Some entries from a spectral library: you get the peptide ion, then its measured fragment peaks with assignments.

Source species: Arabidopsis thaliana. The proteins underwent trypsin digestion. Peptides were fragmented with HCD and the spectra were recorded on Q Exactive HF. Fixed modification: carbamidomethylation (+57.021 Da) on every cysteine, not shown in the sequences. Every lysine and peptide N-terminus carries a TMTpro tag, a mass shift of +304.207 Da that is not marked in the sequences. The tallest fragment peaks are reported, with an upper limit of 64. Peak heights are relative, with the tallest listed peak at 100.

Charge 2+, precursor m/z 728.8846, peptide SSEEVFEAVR
101.071	35	?
102.055	24	imm. E
104.053	9	?
110.072	11	?
115.086	9	?
120.081	30	imm. F
136.076	65	?
158.092	17	y1-17
175.119	83	y1
199.071	7	?
226.082	25	?
226.118	12	?
230.170	34	?
232.177	12	?
243.109	20	?
245.078	18	?
277.118	16	?
279.097	11	?
286.139	17	?
305.214	26	tag ion
321.208	9	?
345.224	34	y3
357.175	8	?
388.286	11	?
392.244	9	b1
406.262	12	?
418.298	12	?
434.257	94	?
451.319	46	?
459.250	9	?
519.346	11	?
529.331	14	?
547.341	90	?
564.363	10	?
616.301	8	?
647.401	9	?
662.364	9	?
675.399	78	?
700.396	8	?
711.360	12	?
719.389	26	?
737.363	32	b4
761.447	8	?
789.442	30	?
806.469	8	?
832.475	11	?
836.430	35	b5
849.445	13	y7
917.499	20	?
983.499	9	b6
1065.532	9	?
1112.555	9	?
1227.597	11	?
1279.629	9	?
1281.637	10	?
1282.618	13	?
1283.620	15	?
1284.615	21	?
1296.624	33	?
1297.625	46	?
1299.632	50	?
1300.637	76	?
1301.639	100	?
1329.655	9	?
Est. probability: 99%

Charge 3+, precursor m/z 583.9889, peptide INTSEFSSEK
102.055	20	imm. E
103.055	4	?
120.081	95	imm. F
136.076	15	?
153.066	4	?
155.082	17	?
175.119	9	?
183.077	8	?
189.087	5	?
189.102	5	?
195.656	7	?
199.072	8	?
207.113	17	?
217.082	6	?
224.103	7	?
225.087	7	?
230.170	27	?
232.177	5	?
235.108	12	?
240.171	18	?
242.114	28	?
252.098	10	?
268.166	9	?
270.109	7	?
304.161	5	?
305.214	26	tag ion
328.130	5	?
342.704	13	?
353.161	11	?
355.198	8	?
361.187	12	?
371.172	60	?
381.250	5	?
383.192	5	?
388.288	13	?
389.182	100	?
390.304	7	a1
404.283	6	?
418.298	29	b1
450.317	5	?
451.320	94	y1
466.809	37	?
502.266	21	?
532.342	24	b2
532.852	7	?
552.368	75	?
562.353	6	y2-18
580.363	15	y2
632.393	5	?
633.390	15	b3
647.441	4	?
665.452	75	?
667.395	18	y3
702.410	13	b4-18
720.421	13	b4
754.426	12	y4
777.487	6	?
778.539	40	?
821.469	7	a5
831.452	5	b5-18
849.463	27	b5
889.568	9	?
1011.570	5	?
1012.568	8	?
Est. probability: 99%

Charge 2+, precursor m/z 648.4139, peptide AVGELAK
102.056	8	imm. E
110.072	63	?
112.088	14	?
116.071	8	?
120.081	10	?
136.076	43	?
158.092	24	?
173.150	11	?
175.119	100	?
217.082	9	?
230.171	95	?
232.177	19	?
259.141	26	?
274.104	26	?
305.215	70	tag ion
323.224	10	?
345.177	11	?
348.257	22	a1
362.237	14	?
376.252	63	b1
379.212	8	?
388.288	22	?
390.303	11	?
392.248	8	?
404.283	11	?
418.299	28	?
432.257	30	?
436.233	17	?
447.325	9	a2
451.320	86	y1
475.320	26	b2
499.295	8	?
504.252	24	?
515.289	12	?
522.357	30	y2
532.346	9	b3
592.346	13	?
633.389	8	a4
635.442	15	y3
661.385	40	b4
678.351	8	?
689.417	12	?
726.392	7	?
748.320	12	?
761.431	9	?
774.470	32	b5
821.507	22	y5
845.507	20	b6
920.576	13	y6
1066.661	8	?
1121.607	8	?
1122.610	8	?
1134.617	12	?
1135.615	14	?
1135.734	8	?
1136.620	17	?
1136.737	8	?
1137.623	24	?
1138.624	24	?
1138.736	19	?
1139.629	44	?
1139.734	25	?
1140.731	32	?
1141.732	34	?
Est. probability: 99%

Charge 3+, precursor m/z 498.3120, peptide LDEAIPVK
102.055	6	imm. E
110.072	15	?
120.081	8	?
136.076	4	?
157.097	19	?
158.093	5	?
159.092	4	?
169.134	17	?
175.119	44	?
185.092	7	?
197.129	5	?
199.108	8	?
227.103	17	?
230.171	11	?
273.119	6	?
290.146	4	?
305.214	20	tag ion
315.166	21	?
324.156	5	?
324.224	6	y3^2
340.187	5	?
363.693	17	?
365.215	5	?
370.206	4	?
379.212	10	?
386.204	3	?
388.288	5	?
403.230	17	?
418.299	6	b1
429.736	5	?
434.257	3	?
440.283	22	?
443.733	23	?
451.320	40	y1
455.213	4	?
467.273	4	?
468.278	100	?
472.241	3	?
532.273	15	?
533.325	17	b2
536.771	6	?
550.389	13	y2
552.266	4	?
553.367	12	?
565.363	13	?
581.362	87	?
601.295	11	?
602.347	3	?
612.298	5	?
620.358	11	?
629.325	88	?
634.374	5	a3
647.441	17	y3
652.437	6	?
662.368	28	b3
680.430	23	?
705.410	6	a4
709.355	3	?
726.378	27	?
733.405	26	b4
749.454	8	?
757.416	3	?
767.463	8	?
813.410	19	?
Est. probability: 99%